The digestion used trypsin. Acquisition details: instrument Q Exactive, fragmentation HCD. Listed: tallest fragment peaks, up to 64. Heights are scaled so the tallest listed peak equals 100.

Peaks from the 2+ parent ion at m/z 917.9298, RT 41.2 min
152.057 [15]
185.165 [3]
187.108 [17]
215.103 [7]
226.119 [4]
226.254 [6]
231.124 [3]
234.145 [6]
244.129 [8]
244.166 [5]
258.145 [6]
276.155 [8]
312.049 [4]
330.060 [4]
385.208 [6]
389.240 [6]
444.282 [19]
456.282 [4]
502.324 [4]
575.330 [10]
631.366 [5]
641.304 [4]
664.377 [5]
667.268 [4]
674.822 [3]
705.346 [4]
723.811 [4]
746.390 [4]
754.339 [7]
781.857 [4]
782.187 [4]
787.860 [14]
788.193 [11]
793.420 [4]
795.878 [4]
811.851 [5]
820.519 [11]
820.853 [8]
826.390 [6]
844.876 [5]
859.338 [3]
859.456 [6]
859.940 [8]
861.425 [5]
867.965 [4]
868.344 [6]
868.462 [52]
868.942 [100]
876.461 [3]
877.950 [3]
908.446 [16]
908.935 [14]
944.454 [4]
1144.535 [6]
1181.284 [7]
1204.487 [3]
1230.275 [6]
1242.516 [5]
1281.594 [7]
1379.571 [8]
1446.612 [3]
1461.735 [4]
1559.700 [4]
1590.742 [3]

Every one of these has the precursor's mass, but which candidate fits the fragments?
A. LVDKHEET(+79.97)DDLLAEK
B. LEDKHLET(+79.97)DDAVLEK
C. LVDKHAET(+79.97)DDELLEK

Option C: LVDKHAET(+79.97)DDELLEK. Per candidate, the matched b and y ions number 8 for A, 6 for B and 19 for C.

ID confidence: 0.99
Peak annotations:
185.165	a2
187.108	internal-VD-28
215.103	internal-VD
244.129	internal-DK
258.145	y2-18
276.155	y2
389.240	y3
456.282	b4
502.324	y4
575.330	b5-18
631.366	y5
641.304	y11-98^2+
664.377	b6
667.268	b11^2+
674.822	b12-98^2+
705.346	y12-98^2+
723.811	b12^2+
746.390	y6
754.339	y12^2+
793.420	b7
811.851	y13^2+
844.876	b14^2+
861.425	y7
868.942	precursor-98^2+
876.461	b8-98
944.454	y8-98
1144.535	y10-98
1204.487	b10
1242.516	y10
1281.594	y11-98
1379.571	y11
1446.612	b12
1461.735	b13-98
1559.700	b13